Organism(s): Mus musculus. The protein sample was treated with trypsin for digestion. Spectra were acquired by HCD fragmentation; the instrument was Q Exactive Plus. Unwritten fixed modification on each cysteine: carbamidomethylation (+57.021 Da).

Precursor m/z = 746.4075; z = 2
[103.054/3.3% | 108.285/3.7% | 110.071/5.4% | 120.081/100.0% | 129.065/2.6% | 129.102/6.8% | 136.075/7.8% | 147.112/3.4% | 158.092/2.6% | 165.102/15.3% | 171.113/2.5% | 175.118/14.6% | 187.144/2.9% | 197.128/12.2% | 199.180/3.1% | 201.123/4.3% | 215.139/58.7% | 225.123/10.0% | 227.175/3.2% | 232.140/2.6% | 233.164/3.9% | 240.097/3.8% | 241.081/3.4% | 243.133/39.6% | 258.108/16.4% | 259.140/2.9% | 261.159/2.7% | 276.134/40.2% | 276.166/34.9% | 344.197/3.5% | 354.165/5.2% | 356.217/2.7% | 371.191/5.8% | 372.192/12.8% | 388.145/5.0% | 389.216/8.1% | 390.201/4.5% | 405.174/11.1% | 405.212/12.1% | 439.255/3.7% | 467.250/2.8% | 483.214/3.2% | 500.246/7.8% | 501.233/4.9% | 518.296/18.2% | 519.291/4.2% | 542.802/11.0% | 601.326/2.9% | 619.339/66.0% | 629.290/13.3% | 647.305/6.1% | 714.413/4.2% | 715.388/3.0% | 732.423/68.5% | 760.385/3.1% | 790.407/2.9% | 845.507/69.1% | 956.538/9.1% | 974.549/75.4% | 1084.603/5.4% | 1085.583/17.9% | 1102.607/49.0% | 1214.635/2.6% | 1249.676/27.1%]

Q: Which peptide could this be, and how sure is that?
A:
- ELFQELLTLETR	99%

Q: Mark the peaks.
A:
- F immonium, 120.081
- y8, 974.549
- y7, 845.507
- y6, 732.423
- y5, 619.339
- a2, 215.139
- y9, 1102.607
- int. FQ, 276.134
- b2, 243.133
- y2, 276.166
- y10, 1249.676
- y4, 518.296
- y9-NH3, 1085.583
- int. QE, 258.108
- y1, 175.118
- b5-H2O, 629.290
- b3-H2O, 372.192
- y3, 405.212
- int. FQE, 405.174
- y9-H2O++, 542.802
- b2-H2O, 225.123
- y8-H2O, 956.538
- int. LFQ, 389.216
- b4-H2O, 500.246
- b5, 647.305
- int. QEL, 371.191
- y9-H2O, 1084.603
- b4-NH3, 501.233
- b3, 390.201
- y6-H2O, 714.413
- int. LF-CO, 233.164
- int. QE-H2O, 240.097
- int. LL, 227.175
- b6, 760.385
- int. LL-CO, 199.180
- y2-NH3, 259.140
- y5-H2O, 601.326
- int. ELL, 356.217
- int. LF, 261.159
- y1-NH3, 158.092